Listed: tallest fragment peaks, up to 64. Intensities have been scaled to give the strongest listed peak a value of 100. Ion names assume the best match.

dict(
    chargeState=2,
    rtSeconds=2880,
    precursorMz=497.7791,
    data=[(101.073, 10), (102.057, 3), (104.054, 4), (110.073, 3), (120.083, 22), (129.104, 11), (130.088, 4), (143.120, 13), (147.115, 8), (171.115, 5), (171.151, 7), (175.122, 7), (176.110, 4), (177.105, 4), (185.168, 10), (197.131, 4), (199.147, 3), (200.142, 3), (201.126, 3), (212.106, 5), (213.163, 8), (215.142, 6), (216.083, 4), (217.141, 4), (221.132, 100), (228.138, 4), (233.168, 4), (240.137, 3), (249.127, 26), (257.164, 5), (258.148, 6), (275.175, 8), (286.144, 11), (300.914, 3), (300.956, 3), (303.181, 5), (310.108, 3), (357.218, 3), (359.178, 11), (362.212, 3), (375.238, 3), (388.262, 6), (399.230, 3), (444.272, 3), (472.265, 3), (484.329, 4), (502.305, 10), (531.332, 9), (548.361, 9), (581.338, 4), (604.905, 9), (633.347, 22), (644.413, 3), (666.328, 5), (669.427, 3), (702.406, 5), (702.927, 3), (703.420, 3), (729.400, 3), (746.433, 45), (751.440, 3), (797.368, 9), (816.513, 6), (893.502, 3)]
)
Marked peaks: 147.115 y1+, 275.175 y2+, 388.262 y3+, 502.305 y4+, 633.347 y5+, 746.433 y6+, 893.502 y7+, 249.127 b2+, 362.212 b3+, 129.104 y1-H2O+, 130.088 y1-NH3+, 257.164 y2-H2O+, 258.148 y2-NH3+, 729.400 y6-NH3+, 221.132 a2+, 200.142 NL-CO internal, 228.138 NL internal, 359.178 LMN internal, 472.265 LMNL internal, 101.073 imm Q, 104.054 imm M, 120.083 imm F
Ranking:
1) TFLMNLQK [near certain, 99%]
Error: +12.0 ppm; Matched intensity: 60%; Backbone bonds with an ion: 7 of 7; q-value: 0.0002; Observed mass: 993.544 Da

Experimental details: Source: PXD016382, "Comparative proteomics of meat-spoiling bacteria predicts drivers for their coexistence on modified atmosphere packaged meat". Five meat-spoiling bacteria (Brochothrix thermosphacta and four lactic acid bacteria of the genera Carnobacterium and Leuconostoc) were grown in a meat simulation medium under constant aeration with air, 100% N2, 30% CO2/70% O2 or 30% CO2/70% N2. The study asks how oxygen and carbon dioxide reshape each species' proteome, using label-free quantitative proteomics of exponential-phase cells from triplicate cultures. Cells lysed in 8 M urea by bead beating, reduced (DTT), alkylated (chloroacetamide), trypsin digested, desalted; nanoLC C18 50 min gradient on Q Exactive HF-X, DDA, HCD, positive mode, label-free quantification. Cleaved with trypsin. Instrument: Q Exactive HF-X (fragmentation by HCD).